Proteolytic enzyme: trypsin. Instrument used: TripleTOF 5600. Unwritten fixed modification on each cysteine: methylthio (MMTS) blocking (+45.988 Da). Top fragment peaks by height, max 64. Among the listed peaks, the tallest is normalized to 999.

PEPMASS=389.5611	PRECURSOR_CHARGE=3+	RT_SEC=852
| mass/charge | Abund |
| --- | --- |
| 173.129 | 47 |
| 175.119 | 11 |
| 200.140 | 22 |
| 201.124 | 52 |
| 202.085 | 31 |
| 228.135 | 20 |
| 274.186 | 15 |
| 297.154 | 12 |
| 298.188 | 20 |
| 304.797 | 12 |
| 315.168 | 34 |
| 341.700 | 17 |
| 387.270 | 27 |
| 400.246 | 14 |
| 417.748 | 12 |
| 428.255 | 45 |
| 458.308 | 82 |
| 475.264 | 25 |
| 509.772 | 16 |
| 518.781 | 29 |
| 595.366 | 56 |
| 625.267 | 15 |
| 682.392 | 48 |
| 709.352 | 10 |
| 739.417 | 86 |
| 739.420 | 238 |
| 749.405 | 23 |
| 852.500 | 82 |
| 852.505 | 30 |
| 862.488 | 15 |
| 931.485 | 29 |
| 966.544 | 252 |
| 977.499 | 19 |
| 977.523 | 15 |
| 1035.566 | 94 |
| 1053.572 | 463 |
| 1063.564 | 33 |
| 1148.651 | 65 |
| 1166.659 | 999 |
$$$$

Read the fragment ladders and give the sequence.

The 3+ precursor at m/z 389.5611 corresponds to a neutral mass of 1165.661 Da.

In the y series, reading runs from the C-terminus and begins at water plus a proton (19.018):
y1 175.119: +156.101 = R
y2 274.186: +99.067 = V
y3 387.270: +113.084 = L/I
y4 458.308: +71.038 = A
y5 595.366: +137.058 = H
y6 682.392: +87.026 = S
y7 739.420: +57.028 = G
y8 852.505: +113.085 = L/I
y9 966.544: +114.039 = N
y10 1053.572: +87.028 = S
From the end of the y ladder to the whole peptide (MH+): 113.10 = L/I

The b series goes from the N-terminus, and its starting value is a proton (1.007):
b2 201.124: +200.117 = perhaps L/I + S, or T + V (order unknown)
b3 315.168: +114.044 = N
b4 428.255: +113.087 = L/I
b 709.352: +281.097 = a stretch that the mass alone does not identify

For the matched peptide, LSNLGSHALVR, the calculated mass is 1165.657 Da. These steps cannot tell L from I.

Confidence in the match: 0.99
Fragment matches: 173.129 a2; 175.119 y1; 200.140 NL-CO internal; 201.124 b2; 202.085 SN internal; 228.135 NL internal; 274.186 y2; 297.154 b3-H2O; 298.188 y5++; 315.168 b3; 341.700 y6++; 387.270 y3; 417.748 y8-H2O++; 428.255 b4; 458.308 y4; 475.264 y9-NH3++; 518.781 y10-NH3++; 595.366 y5; 682.392 y6; 709.352 b7; 739.420 y7; 852.505 y8; 966.544 y9; 1035.566 y10-H2O; 1053.572 y10; 1166.659 precursor